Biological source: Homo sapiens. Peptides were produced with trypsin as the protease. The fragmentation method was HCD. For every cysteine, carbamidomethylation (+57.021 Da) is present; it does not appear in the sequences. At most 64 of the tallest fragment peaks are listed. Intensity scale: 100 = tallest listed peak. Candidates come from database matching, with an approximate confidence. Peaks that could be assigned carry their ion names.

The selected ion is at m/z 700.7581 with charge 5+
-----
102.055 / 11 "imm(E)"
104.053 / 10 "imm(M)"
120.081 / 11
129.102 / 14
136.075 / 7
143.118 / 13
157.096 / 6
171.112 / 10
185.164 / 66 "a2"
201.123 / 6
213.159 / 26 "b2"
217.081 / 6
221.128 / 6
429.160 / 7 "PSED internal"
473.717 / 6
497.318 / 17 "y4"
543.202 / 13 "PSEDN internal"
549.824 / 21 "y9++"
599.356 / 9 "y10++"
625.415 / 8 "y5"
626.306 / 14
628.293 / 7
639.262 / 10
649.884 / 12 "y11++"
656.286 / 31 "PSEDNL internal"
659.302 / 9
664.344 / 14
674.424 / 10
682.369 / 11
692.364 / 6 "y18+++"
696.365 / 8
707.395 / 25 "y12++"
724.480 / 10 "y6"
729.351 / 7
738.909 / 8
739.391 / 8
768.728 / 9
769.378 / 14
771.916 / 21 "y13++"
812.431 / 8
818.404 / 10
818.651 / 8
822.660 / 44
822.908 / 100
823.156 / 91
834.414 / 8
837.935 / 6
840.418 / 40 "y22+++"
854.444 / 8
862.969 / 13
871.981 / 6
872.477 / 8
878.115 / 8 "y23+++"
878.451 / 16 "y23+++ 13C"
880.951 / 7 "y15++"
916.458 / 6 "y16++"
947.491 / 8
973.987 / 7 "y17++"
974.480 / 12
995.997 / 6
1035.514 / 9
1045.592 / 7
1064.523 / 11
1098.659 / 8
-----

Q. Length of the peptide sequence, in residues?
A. The peptide has 31 residues.

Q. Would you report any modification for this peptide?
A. No reportable modification.

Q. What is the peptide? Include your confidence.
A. VIPSEDNLISEVEKDASMEDTVCTIVKPKPR - very strong

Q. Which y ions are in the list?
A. y4, y5, y6, y9, y10, y11, y12, y13, y15, y16, y17, y18, y22 and y23.

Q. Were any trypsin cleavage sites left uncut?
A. missed=1; after K14.

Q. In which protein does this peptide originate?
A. Phosphatidate phosphatase LPIN2 (LPIN2, Q92539), residues 300 to 330.

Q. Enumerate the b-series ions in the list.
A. b2.